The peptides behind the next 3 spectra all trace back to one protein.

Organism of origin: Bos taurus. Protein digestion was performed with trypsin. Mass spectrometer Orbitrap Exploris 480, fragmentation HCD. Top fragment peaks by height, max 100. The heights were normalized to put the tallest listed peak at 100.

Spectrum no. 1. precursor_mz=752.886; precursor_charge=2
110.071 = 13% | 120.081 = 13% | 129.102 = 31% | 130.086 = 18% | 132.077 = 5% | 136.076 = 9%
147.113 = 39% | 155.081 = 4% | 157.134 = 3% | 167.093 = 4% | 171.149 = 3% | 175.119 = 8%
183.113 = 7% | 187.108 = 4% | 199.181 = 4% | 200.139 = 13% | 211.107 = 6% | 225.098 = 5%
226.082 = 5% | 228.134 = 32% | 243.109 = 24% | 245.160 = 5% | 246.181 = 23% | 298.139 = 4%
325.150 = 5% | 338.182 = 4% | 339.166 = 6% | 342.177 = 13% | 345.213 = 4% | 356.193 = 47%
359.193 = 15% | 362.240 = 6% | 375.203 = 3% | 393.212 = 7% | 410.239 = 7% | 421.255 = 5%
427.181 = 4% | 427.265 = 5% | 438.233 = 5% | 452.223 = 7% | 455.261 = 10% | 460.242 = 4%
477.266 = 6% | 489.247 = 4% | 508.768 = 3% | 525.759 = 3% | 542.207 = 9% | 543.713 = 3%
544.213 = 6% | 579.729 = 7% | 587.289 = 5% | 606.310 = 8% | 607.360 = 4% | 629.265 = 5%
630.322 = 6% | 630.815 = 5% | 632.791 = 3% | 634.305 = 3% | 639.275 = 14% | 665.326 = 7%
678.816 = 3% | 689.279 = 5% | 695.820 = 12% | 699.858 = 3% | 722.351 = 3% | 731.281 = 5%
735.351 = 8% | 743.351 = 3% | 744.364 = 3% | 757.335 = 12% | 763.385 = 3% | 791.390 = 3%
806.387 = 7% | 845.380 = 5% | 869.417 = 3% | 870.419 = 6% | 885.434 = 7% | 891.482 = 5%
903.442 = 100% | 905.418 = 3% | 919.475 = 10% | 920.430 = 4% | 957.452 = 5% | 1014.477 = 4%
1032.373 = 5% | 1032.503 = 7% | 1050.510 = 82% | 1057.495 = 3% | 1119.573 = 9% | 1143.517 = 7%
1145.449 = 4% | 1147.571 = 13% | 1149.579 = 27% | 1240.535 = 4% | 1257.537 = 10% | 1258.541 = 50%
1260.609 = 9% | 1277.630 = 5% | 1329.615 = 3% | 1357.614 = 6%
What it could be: {"INQVFPAEEDSKK": 0.99}
Peaks accounted for:
imm F: 120.08
y1-H2O+: 129.10
y1-NH3+: 130.09
y1+: 147.11
a2+: 200.14
b2-NH3+: 211.11
b2+: 228.13
internal-NQ: 243.11
internal-PAE: 298.14
b3-H2O+: 338.18
b3-NH3+: 339.17
internal-NQV: 342.18
y3-NH3+: 345.21
b3+: 356.19
y3+: 362.24
internal-QVF: 375.20
internal-PAEE: 427.18
a4+: 427.27
b4-NH3+: 438.23
y8++: 452.22
b4+: 455.26
y4-NH3+: 460.24
y4+: 477.27
internal-NQVF: 489.25
y9++: 525.76
internal-PAEED: 542.21
y5+: 606.31
y11-H2O++: 630.32
y11-NH3++: 630.82
y6+: 735.35
y7+: 806.39
y8-H2O+: 885.43
y8+: 903.44
y9-H2O+: 1032.50
y9+: 1050.51
y10+: 1149.58
y11-NH3+: 1260.61
y11+: 1277.63

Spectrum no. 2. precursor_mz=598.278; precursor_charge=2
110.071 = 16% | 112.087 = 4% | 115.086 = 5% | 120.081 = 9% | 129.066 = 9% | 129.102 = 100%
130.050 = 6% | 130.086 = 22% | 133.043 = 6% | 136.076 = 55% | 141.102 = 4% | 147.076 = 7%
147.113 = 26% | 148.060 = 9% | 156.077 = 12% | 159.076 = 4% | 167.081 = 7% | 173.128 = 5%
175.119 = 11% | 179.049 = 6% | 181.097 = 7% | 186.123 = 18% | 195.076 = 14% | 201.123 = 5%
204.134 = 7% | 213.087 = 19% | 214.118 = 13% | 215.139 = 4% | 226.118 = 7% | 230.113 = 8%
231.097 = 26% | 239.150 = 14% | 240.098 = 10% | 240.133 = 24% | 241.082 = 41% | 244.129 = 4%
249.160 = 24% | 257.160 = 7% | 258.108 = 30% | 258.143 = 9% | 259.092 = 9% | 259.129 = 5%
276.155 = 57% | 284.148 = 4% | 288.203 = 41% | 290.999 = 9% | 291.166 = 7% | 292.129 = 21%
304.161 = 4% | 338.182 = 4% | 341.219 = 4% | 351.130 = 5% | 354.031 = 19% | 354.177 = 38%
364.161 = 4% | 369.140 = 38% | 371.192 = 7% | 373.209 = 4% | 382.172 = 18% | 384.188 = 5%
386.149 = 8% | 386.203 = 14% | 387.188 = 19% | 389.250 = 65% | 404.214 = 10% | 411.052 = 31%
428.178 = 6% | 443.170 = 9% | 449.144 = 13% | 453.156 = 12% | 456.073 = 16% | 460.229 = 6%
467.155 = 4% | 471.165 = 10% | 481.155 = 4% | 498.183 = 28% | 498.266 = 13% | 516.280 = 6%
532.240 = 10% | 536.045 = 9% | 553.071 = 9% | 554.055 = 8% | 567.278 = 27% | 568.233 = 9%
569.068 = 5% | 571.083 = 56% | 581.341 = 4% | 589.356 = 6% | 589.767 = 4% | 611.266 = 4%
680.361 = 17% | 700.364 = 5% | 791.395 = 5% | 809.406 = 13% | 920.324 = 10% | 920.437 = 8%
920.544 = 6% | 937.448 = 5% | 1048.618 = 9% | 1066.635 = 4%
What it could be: {"EEQELYQKE": 0.99}
Peaks accounted for:
y1-H2O+: 130.05
imm Y: 136.08
y1+: 148.06
a2+: 231.10
b2-H2O+: 241.08
y2-H2O+: 258.14
b2+: 259.09
y2-NH3+: 259.13
y2+: 276.16
b3-H2O+: 369.14
internal-QEL: 371.19
y3-H2O+: 386.20
y3-NH3+: 387.19
y3+: 404.21
y7-H2O++: 460.23
b4-H2O+: 498.18
y4+: 567.28
parent-NH3++: 589.77
b5-H2O+: 611.27
y5+: 680.36
y6-H2O+: 791.40
y6+: 809.41
y7-NH3+: 920.44

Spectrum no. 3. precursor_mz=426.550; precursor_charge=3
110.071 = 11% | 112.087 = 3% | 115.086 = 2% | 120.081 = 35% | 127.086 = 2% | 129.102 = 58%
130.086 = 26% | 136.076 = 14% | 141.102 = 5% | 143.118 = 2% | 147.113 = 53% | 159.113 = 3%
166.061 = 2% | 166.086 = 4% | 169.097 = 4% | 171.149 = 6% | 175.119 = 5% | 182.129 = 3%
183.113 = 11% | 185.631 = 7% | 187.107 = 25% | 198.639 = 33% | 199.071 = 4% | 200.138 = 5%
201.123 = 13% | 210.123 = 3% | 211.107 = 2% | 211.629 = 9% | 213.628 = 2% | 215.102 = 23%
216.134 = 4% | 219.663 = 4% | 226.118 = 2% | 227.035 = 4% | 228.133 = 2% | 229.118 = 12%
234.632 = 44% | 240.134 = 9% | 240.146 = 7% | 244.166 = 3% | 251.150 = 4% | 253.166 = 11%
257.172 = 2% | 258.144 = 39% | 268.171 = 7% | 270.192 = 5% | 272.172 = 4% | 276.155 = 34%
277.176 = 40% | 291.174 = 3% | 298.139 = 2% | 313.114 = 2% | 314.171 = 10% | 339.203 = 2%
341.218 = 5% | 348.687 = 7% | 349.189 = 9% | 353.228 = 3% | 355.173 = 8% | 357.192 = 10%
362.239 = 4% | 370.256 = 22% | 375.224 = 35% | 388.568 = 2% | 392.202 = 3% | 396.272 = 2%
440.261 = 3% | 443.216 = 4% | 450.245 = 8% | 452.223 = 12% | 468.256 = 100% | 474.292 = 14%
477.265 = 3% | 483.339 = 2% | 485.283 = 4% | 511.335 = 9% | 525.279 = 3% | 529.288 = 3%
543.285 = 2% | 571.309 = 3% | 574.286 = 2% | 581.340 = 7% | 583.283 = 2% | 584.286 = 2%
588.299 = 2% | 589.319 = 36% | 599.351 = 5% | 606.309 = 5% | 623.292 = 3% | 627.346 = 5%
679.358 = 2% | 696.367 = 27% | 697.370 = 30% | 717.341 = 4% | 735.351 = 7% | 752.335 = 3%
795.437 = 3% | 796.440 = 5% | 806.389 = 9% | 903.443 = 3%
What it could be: {"QVFPAEEDSKK": 0.99}
Peaks accounted for:
imm F: 120.08
y1-H2O+: 129.10
y1-NH3+: 130.09
y1+: 147.11
a2+: 200.14
b2-H2O+: 210.12
b2-NH3+: 211.11
b2+: 228.13
b3-H2O+: 357.19
y3+: 362.24
y8-H2O++: 443.22
y8++: 452.22
y4+: 477.27
b5-H2O+: 525.28
b5+: 543.29
y5-H2O+: 588.30
y5+: 606.31
y6-H2O+: 717.34
y6+: 735.35
y7+: 806.39
y8+: 903.44

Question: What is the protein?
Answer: Unconventional myosin-VI (MYO6, E1BPK6).

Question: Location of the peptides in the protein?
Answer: INQVFPAEEDSKK (45-57), QVFPAEEDSKK (47-57), EEQELYQKE (491-499).

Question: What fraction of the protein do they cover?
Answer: 2% coverage, from 22 of 1295 residues.